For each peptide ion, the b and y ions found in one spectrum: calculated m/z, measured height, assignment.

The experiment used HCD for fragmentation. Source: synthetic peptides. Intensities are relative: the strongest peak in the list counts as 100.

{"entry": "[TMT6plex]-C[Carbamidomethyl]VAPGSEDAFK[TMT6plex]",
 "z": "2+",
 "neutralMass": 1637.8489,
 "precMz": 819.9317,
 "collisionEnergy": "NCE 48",
 "mzs": [376.28, 390.20, 489.27, 523.34, 560.31, 594.38, 709.41, 714.38, 982.50, 1045.48, 1079.56],
 "intensities": [15, 100, 25, 7, 13, 9, 1, 1, 1, 1, 1],
 "ion": ["y1", "b1", "b2", "y2", "b3", "y3", "y4", "b5", "y7", "b8", "y8"]}

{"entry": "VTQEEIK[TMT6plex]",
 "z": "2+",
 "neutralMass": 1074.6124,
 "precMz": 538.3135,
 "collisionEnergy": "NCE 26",
 "mzs": [201.12, 329.18, 376.28, 438.26, 458.22, 488.78, 489.36, 587.27, 618.40, 700.35, 747.45, 875.50],
 "intensities": [12, 9, 100, 39, 16, 31, 52, 15, 56, 8, 60, 16],
 "ion": ["b2", "b3", "y1", "y5^2", "b4", "y6^2", "y2", "b5", "y3", "b6", "y4", "y5"]}

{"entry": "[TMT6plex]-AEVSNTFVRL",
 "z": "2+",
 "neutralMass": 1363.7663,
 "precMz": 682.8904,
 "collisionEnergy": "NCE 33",
 "mzs": [132.10, 288.20, 301.21, 318.20, 387.27, 430.25, 529.32, 534.34, 616.35, 617.34, 635.39, 730.39, 749.43, 831.44, 836.46, 935.53, 978.51, 1064.57, 1077.58],
 "intensities": [2, 9, 33, 8, 5, 49, 21, 5, 12, 100, 11, 20, 8, 36, 18, 23, 26, 19, 13],
 "ion": ["y1", "y2", "b1", "y5^2", "y3", "b2", "b3", "y4", "b4", "b9^2", "y5", "b5", "y6", "b6", "y7", "y8", "b7", "y9", "b8"]}

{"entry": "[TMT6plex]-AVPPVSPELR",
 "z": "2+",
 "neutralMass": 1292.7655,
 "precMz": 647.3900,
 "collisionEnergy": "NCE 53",
 "mzs": [175.12, 288.20, 301.21, 399.23, 400.28, 514.30, 601.33, 700.40, 797.45, 894.50],
 "intensities": [36, 28, 100, 2, 50, 5, 3, 1, 3, 2],
 "ion": ["y1", "y2", "b1", "y7^2", "b2", "y4", "y5", "y6", "y7", "y8"]}

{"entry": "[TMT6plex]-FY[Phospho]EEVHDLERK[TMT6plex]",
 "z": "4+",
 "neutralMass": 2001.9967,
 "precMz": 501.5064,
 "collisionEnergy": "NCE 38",
 "mzs": [266.69, 331.21, 342.87, 375.89, 376.28, 377.24, 387.76, 445.27, 513.80, 532.38, 542.93, 543.25, 557.74, 563.33, 615.26, 620.27, 627.85, 671.80, 692.38, 736.32, 749.31, 813.89, 878.35, 977.42],
 "intensities": [7, 2, 52, 9, 13, 23, 36, 57, 100, 1, 1, 7, 2, 24, 7, 26, 11, 2, 6, 2, 29, 4, 38, 10],
 "ion": ["y2^2", "y3^2", "y6^3", "y7^3", "y1", "b1", "y4^2", "y5^2", "y6^2", "y2", "y10^3", "b10^3", "b6^2", "y7^2", "b7^2", "b2", "y8^2", "b8^2", "y9^2", "b9^2", "b3", "y10^2", "b4", "b5"]}

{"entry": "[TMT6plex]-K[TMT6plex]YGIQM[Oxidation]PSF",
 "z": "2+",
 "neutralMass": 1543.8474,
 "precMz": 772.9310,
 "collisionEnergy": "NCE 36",
 "mzs": [166.09, 253.12, 350.17, 460.80, 497.21, 524.83, 587.43, 598.35, 690.39, 750.49, 807.51, 920.60, 1048.66, 1195.69],
 "intensities": [2, 11, 24, 23, 1, 100, 17, 11, 2, 7, 19, 19, 28, 2],
 "ion": ["y1", "y2", "y3", "b4^2", "y4", "b5^2", "b1", "b6^2", "b8^2", "b2", "b3", "b4", "b5", "b6"]}

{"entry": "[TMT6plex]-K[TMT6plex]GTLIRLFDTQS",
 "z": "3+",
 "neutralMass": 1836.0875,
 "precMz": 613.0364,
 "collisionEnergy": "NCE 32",
 "mzs": [106.05, 234.11, 294.22, 322.73, 335.16, 373.25, 429.79, 486.34, 564.39, 620.93, 694.46, 751.98, 802.50, 866.53, 979.52, 1092.60, 1250.67],
 "intensities": [36, 29, 36, 14, 7, 43, 50, 43, 21, 7, 21, 100, 64, 29, 14, 7, 7],
 "ion": ["y1", "y2", "b1^2", "b2^2", "y3", "b3^2", "b4^2", "b5^2", "b6^2", "b7^2", "b8^2", "b9^2", "b10^2", "b11^2", "y8", "y9", "y11"]}

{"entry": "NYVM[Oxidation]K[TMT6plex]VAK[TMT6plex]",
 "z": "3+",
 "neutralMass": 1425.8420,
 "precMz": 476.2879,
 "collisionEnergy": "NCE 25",
 "mzs": [278.11, 376.28, 377.18, 441.24, 447.31, 452.32, 490.78, 524.22, 525.84, 546.38, 575.38, 656.91],
 "intensities": [29, 29, 21, 20, 68, 35, 9, 3, 96, 26, 100, 2],
 "ion": ["b2", "y1", "b3", "b5^2", "y2", "y4^2", "b6^2", "b4", "y5^2", "y3", "y6^2", "y7^2"]}

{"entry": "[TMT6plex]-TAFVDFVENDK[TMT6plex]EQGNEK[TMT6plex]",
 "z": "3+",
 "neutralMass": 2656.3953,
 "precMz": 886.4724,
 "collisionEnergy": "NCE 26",
 "mzs": [331.22, 376.28, 402.26, 505.32, 549.32, 619.36, 645.87, 648.39, 676.38, 703.39, 760.41, 763.42, 804.44, 824.93, 862.97, 874.46, 910.49, 927.49, 933.48, 948.00, 991.52, 1005.51, 1009.56, 1020.03, 1055.05, 1077.05, 1128.58, 1138.60, 1141.57, 1164.10, 1252.64, 1290.74, 1367.67, 1405.77, 1519.81, 1648.85, 1747.92],
 "intensities": [30, 32, 30, 11, 35, 6, 100, 23, 21, 12, 23, 75, 21, 16, 11, 9, 23, 20, 16, 52, 12, 22, 16, 3, 18, 8, 20, 14, 13, 21, 42, 7, 30, 2, 4, 5, 2],
 "ion": ["b1", "y1", "b2", "y2", "b3", "y3", "y7^2", "b4", "y4", "y8^2", "y9^2", "b5", "y5", "y10^2", "b11^2", "y11^2", "b6", "b12^2", "y6", "y12^2", "b13^2", "y13^2", "b7", "b14^2", "y14^2", "b15^2", "y15^2", "b8", "b16^2", "y16^2", "b9", "y7", "b10", "y8", "y9", "y10", "y11"]}

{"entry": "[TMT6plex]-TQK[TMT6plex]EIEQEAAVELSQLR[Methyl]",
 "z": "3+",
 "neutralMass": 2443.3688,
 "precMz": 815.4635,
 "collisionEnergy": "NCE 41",
 "mzs": [189.13, 302.22, 331.22, 408.77, 430.28, 473.29, 517.31, 529.83, 594.36, 630.39, 658.38, 722.91, 750.41, 758.42, 759.44, 793.94, 843.48, 858.50, 908.00, 929.54, 945.58, 993.56, 1000.58, 1057.59, 1129.62, 1187.70, 1257.68, 1386.72, 1444.80, 1499.81, 1515.84, 1628.85],
 "intensities": [82, 8, 23, 18, 5, 100, 17, 41, 70, 33, 59, 81, 5, 65, 44, 58, 18, 23, 17, 24, 9, 2, 28, 3, 14, 6, 10, 10, 3, 8, 2, 5],
 "ion": ["y1", "y2", "b1", "b3^2", "y3", "b4^2", "y4", "b5^2", "b6^2", "y5", "b7^2", "b8^2", "y13^2", "b9^2", "y6", "b10^2", "b11^2", "y7", "b12^2", "y8", "b4", "y15^2", "y9", "y16^2", "y10", "b6", "y11", "y12", "b8", "y13", "b9", "y14"]}

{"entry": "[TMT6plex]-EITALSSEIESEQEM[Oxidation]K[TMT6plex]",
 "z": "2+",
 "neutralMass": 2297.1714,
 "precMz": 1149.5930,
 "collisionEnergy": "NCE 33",
 "mzs": [359.21, 376.28, 472.30, 523.31, 573.34, 644.38, 652.35, 757.47, 844.50, 996.49, 1060.57, 1125.53, 1173.66, 1238.61, 1302.70, 1541.72],
 "intensities": [100, 50, 69, 16, 77, 93, 10, 95, 29, 17, 28, 12, 17, 10, 18, 8],
 "ion": ["b1", "y1", "b2", "y2", "b3", "b4", "y3", "b5", "b6", "y6", "b8", "y7", "b9", "y8", "b10", "y11"]}